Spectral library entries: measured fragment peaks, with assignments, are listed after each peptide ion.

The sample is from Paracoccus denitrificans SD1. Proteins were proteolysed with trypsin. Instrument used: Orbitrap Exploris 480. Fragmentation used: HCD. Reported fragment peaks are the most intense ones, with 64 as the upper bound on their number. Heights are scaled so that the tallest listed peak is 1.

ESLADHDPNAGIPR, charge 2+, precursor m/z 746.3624
```
110.0716   0.10 H immonium
112.0511   0.02
112.0873   0.02 R-17 immonium
159.0921   0.02
173.1295   0.03 int SL-28
175.1191   0.08 y1
185.1281   0.02 int LA
199.0707   0.03 b2-18
201.1238   0.02 int SL
217.0819   0.07 b2
253.0926   0.10 int DH
255.1445   0.07 y2-17
272.1716   0.26 y2
312.1549   0.15 b3-18
330.1655   0.04 b3
368.1201   0.04 int DHD
376.5636   0.02
418.2516   0.02
439.1554   0.04 int ADHD
442.2777   0.04 y4
475.2050   0.02
488.7508   0.17 y9^2
498.2162   0.02 b5-18
516.2300   0.02 b5
546.2653   0.16 y10^2
552.2440   0.02
573.2807   0.03
580.9995   0.02
581.7853   0.13 y11^2
584.0418   0.02
590.2843   0.02
607.2853   0.02
625.2929   0.07 a6
627.3563   0.02 y6
638.3242   0.15 y12^2
653.2873   0.11 b6
681.8399   0.07 y13^2
724.4098   1.00 y7
728.3484   0.04
728.8493   0.12
735.3485   0.02
737.3572   0.56 prec-18^2
738.3458   0.02
750.3072   0.20 b7-18
768.3118   0.25 b7
839.4386   0.30 y8
976.4921   0.15 y9
1079.3721   0.02
1091.5155   0.17 y10
1107.4535   0.03
1162.5508   0.09 y11
1220.5607   0.03 b12
1221.5537   0.03 b12 isotope
1279.6135   0.02
1392.8353   0.02
```
Certainty: 99%

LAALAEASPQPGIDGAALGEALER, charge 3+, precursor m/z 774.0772
```
171.1487   0.08
175.1190   0.16 y1
185.1285   0.20 b2
199.1436   0.03
201.0860   0.03 int AE
226.1182   0.24 int PQ
240.1703   0.09
244.0920   0.06 int DGA
256.1656   0.27 b3
268.1649   0.09 int PGI
304.1608   0.06 y2
314.1703   0.06 int LAE
315.1290   0.05 int DGAA
327.2028   0.13 int AALA
341.2536   0.10 a4
369.2492   0.06 b4
380.1910   0.03 int PQPG
383.1915   0.33 int PGID
385.2074   0.05 int ALAE
412.2919   0.03 a5
417.2451   0.06 y3
440.2188   0.10
440.2820   0.09 b5
456.2419   0.10
483.2542   0.03
488.2841   0.14 y4
498.2905   0.03
511.2497   0.07 int PGIDGA
527.2793   0.09
569.3257   0.13 b6
582.2866   0.07
596.3095   0.03
608.3012   0.03 int PQPGID
614.3120   0.07
617.3256   0.14 y5
638.3528   0.06
640.3696   0.11 b7
656.3527   0.06
657.3418   0.03
674.3461   1.00 y6
684.8574   0.42 y14^2
696.3653   0.07
697.3594   0.03
709.3866   0.12 b8-18
727.4000   0.15 b8
736.3614   0.03
738.3521   0.07
787.4303   0.40 y7
797.4098   0.03 y16^2
839.4133   0.03
853.3647   0.03
858.4683   0.38 y8
924.4260   0.06
929.4911   0.08
934.4906   0.03 b10-18
952.5102   0.23 b10
974.9344   0.05
986.5236   0.33 y10
1101.5535   0.45 y11
1106.5846   0.08 b12
1214.6438   0.05 y12
1220.6766   0.03
1271.6584   0.07 y13
1368.7158   0.28 y14
```
Certainty: 99%